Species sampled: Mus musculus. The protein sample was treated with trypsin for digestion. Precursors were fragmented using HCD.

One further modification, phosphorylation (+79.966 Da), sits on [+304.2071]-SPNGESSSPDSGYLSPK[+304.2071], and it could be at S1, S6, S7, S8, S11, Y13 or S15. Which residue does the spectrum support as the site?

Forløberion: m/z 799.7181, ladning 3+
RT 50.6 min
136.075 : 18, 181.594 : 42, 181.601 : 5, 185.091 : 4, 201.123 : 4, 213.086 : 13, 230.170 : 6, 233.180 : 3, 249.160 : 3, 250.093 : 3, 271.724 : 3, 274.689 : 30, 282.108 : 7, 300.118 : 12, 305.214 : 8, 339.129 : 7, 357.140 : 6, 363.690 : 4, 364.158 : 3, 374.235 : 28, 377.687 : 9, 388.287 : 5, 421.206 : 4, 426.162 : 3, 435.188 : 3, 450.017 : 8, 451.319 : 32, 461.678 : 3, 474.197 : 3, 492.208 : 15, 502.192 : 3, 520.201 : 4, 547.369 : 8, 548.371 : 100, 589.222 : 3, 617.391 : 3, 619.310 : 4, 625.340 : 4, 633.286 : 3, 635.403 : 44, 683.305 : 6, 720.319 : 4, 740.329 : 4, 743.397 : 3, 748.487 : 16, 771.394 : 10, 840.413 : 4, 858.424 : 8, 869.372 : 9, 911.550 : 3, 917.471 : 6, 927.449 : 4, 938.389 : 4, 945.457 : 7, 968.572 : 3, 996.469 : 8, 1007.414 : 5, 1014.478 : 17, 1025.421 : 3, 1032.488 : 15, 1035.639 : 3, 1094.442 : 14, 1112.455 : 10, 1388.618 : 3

Assigned site S1: [+304.2071]-S[+79.9663]PNGESSSPDSGYLSPK[+304.2071]. The ions b3 at 683.305, b4 at 740.329 and b5 at 869.372 fit S1 and not S6. Looking at b3 at 683.305, b4 at 740.329 and b5 at 869.372, the match is with S1, not with S7. b3 at 683.305, b4 at 740.329 and b5 at 869.372 can be matched with the modification on S1, but not with it on S8.

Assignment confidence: 99%
Marked peaks:
451.319 → y1 +K[+304.2071]
548.371 → y2 +P
274.689 → y2²⁺
635.403 → y3 +S
748.487 → y4 +L
911.550 → y5 +Y
968.572 → y6 +G
683.305 → b3 +[+304.2071]-S[+79.9663]PN
740.329 → b4 +G
869.372 → b5 +E
617.391 → y3-H2O
625.340 → y9-H2O²⁺
771.394 → b5-H3PO4
858.424 → b6-H3PO4
938.389 → b6-H2O
945.457 → b7-H3PO4
1025.421 → b7-H2O
1032.488 → b8-H3PO4
1112.455 → b8-H2O
1388.618 → b12-H3PO4
185.091 → int SP
201.123 → int LS
213.086 → int PD
282.108 → int SPD-H2O
300.118 → int SPD
357.140 → int PDSG
421.206 → int SGYL
520.201 → int PDSGY
633.286 → int PDSGYL
136.075 → imm(Y)
305.214 → whole tag